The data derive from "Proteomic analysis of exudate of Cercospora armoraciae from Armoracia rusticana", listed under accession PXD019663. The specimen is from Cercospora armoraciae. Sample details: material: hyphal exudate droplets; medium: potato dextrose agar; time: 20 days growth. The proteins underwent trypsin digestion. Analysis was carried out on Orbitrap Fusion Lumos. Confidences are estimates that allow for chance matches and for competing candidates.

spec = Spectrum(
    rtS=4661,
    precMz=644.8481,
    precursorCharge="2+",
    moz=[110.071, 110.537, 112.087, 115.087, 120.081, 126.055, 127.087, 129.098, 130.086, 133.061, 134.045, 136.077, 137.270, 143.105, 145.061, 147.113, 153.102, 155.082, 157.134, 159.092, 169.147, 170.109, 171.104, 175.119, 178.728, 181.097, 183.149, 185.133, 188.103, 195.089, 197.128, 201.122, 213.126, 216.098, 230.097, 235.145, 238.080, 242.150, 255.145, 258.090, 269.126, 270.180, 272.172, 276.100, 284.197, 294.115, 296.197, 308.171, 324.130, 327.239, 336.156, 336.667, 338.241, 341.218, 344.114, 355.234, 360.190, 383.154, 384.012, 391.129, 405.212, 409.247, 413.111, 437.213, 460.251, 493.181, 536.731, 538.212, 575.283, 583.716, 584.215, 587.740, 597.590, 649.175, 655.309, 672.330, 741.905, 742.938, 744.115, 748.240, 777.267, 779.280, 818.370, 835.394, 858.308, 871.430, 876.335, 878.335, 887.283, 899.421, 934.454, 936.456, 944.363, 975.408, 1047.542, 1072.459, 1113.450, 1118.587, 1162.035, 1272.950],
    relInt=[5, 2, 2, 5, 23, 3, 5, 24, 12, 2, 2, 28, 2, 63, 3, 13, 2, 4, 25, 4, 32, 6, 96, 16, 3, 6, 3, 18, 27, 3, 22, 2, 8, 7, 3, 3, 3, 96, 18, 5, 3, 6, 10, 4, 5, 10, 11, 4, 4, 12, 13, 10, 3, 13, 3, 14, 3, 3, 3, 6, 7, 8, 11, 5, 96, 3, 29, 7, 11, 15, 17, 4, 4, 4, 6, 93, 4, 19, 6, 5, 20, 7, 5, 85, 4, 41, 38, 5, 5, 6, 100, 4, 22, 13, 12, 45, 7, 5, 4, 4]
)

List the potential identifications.
GIAIVYPDTSPR
Conf.: 0.99

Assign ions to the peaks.
112.09  immonium R-NH3
136.08  immonium Y
153.10  b2-H2O
175.12  y1
242.15  b3
255.15  y2-NH3
272.17  y2
284.20  int AIV
327.24  a4
336.67  y6 2+
355.23  b4
360.19  int VYP
460.25  y4
575.28  y5
655.31  y6-NH3
672.33  y6
818.37  y7-NH3
835.39  y7
934.45  y8
1047.54  y9
1118.59  y10

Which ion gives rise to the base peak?
At m/z 934.454: y8, corresponding to the last 8 residues (VYPDTSPR), charge 1+.

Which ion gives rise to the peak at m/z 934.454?
Ion: y8. m/z: 934.454. Corresponds to the last 8 residues (VYPDTSPR), charge 1+.

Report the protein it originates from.
S-formylglutathione hydrolase (CKM354_000339400, A0A9P3CBS1, Cercospora kikuchii), residues 76 to 87 (not unique: other genes encoding it, 2).